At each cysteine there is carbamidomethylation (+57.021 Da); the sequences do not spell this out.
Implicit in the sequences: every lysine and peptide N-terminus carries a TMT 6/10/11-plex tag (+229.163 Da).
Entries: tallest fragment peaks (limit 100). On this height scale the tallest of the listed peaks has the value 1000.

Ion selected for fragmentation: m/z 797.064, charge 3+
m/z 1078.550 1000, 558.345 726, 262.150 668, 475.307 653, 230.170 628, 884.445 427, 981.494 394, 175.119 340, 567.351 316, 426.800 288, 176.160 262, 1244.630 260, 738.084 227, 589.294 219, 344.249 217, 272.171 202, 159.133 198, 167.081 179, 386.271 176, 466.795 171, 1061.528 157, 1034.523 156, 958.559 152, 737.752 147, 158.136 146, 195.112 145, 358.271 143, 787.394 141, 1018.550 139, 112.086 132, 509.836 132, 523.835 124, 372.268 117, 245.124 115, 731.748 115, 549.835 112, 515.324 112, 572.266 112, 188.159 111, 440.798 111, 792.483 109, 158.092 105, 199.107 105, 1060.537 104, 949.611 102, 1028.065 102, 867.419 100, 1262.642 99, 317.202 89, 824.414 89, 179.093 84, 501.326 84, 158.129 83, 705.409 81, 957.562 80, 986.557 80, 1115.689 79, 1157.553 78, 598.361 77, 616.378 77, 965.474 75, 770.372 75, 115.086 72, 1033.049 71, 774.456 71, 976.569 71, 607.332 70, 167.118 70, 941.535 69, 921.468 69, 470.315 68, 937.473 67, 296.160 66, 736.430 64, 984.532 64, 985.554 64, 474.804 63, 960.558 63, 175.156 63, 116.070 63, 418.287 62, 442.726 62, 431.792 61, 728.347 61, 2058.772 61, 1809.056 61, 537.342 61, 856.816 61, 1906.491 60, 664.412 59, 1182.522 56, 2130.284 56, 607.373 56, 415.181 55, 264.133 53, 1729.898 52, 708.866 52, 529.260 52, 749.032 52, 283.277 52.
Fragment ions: 175.119 y1 +R, 262.150 y2 +S, 589.294 y5 +PTE, 787.394 y7 +PT, 884.445 y8 +P, 442.726 y8(2+), 981.494 y9 +P, 1078.550 y10 +P, 386.271 b1 +R, 372.268 b2(2+) +K, 440.798 b3(2+) +H, 158.092 y1-17, 245.124 y2-17, 572.266 y5-17, 770.372 y7-17, 867.419 y8-17, 1060.537 y10-18, 1061.528 y10-17, 1244.630 y12-98, 431.792 b3-18(2+), 949.611 b4-98, 475.307 b4-98(2+), 523.835 b5-98(2+), 607.332 b6-98(2+), 167.118 int. PP-28, 195.112 int. PP, 199.107 int. PT, 296.160 int. PPT, 415.181 int. PTES, 112.086 immonium R-17, 230.170 intact tag
Likeliest peptide: RKHS[Phospho]PS[Phospho]PPPPTPTESR, firm, 99%
PTMs: phosphorylation on S4 and phosphorylation on S6
Intensity explained: 48%
Bond coverage: 10 of 15
Protein's organism: Homo sapiens
Stretches of unproven order: S4-S6, P10-T11, P12-E14

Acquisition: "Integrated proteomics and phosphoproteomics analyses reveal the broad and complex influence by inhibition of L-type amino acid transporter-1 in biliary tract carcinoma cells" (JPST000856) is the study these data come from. Organism(s): Homo sapiens. Experimental condition: strain: KKU-100; material: biliary tract cancer cells; extract: IMAC phosphopeptide enrichment. The peptides result from digestion with trypsin. Mass spectrometer used: Q Exactive.